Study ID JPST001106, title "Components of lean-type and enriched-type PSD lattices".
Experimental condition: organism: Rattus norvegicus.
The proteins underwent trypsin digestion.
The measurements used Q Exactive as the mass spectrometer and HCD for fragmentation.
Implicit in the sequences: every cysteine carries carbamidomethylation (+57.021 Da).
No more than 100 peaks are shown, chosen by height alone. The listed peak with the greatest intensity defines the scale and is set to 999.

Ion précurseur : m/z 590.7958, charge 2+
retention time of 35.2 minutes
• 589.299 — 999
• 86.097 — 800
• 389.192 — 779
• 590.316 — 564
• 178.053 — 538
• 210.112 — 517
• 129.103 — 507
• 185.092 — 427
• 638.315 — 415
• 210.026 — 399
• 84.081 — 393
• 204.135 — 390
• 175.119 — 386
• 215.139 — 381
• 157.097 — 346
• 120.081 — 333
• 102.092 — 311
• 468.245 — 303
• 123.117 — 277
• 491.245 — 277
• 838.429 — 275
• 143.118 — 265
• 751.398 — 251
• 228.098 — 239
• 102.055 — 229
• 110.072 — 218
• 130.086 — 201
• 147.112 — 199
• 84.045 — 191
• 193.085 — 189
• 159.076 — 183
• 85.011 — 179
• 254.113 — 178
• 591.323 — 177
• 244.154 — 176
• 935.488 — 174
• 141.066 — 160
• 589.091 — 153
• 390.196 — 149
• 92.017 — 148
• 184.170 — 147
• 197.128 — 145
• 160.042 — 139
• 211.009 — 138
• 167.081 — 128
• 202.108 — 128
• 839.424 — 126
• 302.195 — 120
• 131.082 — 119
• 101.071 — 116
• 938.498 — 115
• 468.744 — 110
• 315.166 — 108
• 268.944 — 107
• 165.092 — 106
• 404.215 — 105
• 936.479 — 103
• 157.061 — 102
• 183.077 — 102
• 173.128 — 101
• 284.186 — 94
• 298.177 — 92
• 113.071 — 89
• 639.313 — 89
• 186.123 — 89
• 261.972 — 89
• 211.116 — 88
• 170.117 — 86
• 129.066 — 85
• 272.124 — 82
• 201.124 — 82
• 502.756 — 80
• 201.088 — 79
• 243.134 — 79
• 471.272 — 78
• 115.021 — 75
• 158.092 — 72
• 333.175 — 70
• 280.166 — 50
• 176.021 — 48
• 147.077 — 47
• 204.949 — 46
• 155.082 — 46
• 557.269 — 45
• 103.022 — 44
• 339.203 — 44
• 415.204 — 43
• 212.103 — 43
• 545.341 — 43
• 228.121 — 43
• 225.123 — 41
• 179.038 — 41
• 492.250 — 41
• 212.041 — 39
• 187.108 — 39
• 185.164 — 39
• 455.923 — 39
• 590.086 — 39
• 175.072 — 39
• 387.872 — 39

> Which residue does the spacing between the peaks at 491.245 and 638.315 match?
Here the gap is 147.070, a match for phenylalanine (F) with its residue mass of 147.068.

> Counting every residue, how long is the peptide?
Residue count: 12.

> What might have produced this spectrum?
ASSPSLFSAEGK, 99%

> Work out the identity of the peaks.
84.045 Imm-E-H2O
84.081 Imm-K-NH3
86.097 Imm-L/I
102.055 Imm-E
120.081 Imm-F
129.103 y1-H2O
130.086 y1-NH3
131.082 a2
141.066 b2-H2O
147.112 y1
159.076 b2
186.123 y2-H2O
187.108 y2-NH3
204.135 y2
228.098 b3-H2O
254.113 int. SSP-H2O
272.124 int. SSP
280.166 int. PSL-H2O
298.177 int. PSL
315.166 y3-H2O
333.175 y3
404.215 y4
468.245 y9++
468.744 y9++ isotope
491.245 y5
492.250 y5 isotope
502.756 y10-H2O++
638.315 y6
639.313 y6 isotope
751.398 y7
838.429 y8
839.424 y8 isotope
935.488 y9